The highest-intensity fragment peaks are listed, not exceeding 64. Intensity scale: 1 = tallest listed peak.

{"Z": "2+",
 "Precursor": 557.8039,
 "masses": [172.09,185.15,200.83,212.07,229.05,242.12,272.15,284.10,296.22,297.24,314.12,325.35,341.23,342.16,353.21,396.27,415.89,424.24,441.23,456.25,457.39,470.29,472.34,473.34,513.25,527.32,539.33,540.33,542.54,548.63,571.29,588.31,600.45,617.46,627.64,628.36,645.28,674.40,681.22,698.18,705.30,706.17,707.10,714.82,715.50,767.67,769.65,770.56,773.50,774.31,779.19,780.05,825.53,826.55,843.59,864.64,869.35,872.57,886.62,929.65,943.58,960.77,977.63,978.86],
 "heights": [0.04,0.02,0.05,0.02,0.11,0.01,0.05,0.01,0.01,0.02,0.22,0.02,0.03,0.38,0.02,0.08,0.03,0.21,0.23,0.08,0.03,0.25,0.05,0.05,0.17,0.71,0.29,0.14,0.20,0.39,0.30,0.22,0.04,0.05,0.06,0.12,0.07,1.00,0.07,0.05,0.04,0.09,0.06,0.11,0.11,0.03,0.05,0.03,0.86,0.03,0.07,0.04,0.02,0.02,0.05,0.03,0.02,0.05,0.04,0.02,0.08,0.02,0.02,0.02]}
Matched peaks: 272.15 -> y2, 470.29 -> y4, 527.32 -> y5, 674.40 -> y6, 773.50 -> y7, 886.62 -> y8, 943.58 -> y9, 472.34 -> y9++, 172.09 -> b2, 229.05 -> b3, 342.16 -> b4, 441.23 -> b5, 588.31 -> b6, 645.28 -> b7, 843.59 -> b9, 424.24 -> b5-NH3, 628.36 -> b7-NH3, 314.12 -> a4, 548.63 -> precursor-H2O++, 774.31 -> y7 isotope
First choice: [Carbamidomethyl]-GGGIVFGPTPR (0.70)
Precursor neutral mass: 1113.593 Da

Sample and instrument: Sample species: Staphylococcus aureus subsp. aureus str. Newman. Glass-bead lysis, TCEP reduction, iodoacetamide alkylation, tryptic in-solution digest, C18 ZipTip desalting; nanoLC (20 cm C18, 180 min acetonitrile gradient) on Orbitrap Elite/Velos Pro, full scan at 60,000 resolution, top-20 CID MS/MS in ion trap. The sample: strain: Newman; material: cells; medium: chemically defined medium without methionine; treatment: methionine addition after methionine deprivation; dose: 10 mM methionine. For digestion, trypsin was used. Low-resolution MS/MS; allow 0.5 m/z on fragment masses.